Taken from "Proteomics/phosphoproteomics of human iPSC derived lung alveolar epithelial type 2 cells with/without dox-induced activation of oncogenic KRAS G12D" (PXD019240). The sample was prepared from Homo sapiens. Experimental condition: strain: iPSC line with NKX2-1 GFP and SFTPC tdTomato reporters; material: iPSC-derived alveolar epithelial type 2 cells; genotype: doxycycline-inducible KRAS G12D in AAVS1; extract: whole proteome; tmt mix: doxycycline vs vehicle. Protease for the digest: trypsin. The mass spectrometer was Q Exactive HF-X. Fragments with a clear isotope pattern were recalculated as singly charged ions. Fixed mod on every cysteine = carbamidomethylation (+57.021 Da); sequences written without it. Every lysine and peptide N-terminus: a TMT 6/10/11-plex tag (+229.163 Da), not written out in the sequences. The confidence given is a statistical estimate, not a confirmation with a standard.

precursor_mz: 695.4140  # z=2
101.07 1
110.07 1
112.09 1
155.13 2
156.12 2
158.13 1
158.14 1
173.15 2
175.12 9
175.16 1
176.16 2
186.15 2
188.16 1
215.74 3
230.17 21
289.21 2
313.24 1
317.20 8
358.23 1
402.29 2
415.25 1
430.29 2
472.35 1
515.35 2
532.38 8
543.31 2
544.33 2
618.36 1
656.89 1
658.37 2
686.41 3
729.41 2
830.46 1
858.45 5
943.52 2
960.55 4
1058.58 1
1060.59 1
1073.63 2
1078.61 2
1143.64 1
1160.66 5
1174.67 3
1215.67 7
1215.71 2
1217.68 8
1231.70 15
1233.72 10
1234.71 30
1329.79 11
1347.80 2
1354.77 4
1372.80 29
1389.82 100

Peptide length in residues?
Length: 8 residues.

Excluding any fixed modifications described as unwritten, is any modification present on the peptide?
No, nothing to report.

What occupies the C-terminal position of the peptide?
Arginine, written R.

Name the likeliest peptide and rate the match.
SINNAEKR (high)

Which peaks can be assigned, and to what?
112.09 = imm(R-17) | 175.12 = y1 | 230.17 = whole tag | 289.21 = a1 | 317.20 = b1 | 402.29 = a2 | 430.29 = b2 | 515.35 = y2-17 | 532.38 = y2 | 544.33 = b3 | 658.37 = b4 | 686.41 = p-18^2 | 729.41 = b5 | 830.46 = a6 | 858.45 = b6 | 943.52 = y6-17 | 960.55 = y6 | 1073.63 = y7 | 1215.71 = b7 | 1389.82 = p

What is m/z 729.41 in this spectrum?
Ion: b5. m/z: 729.41. Corresponds to the first 5 residues (SINNA), charge 1+.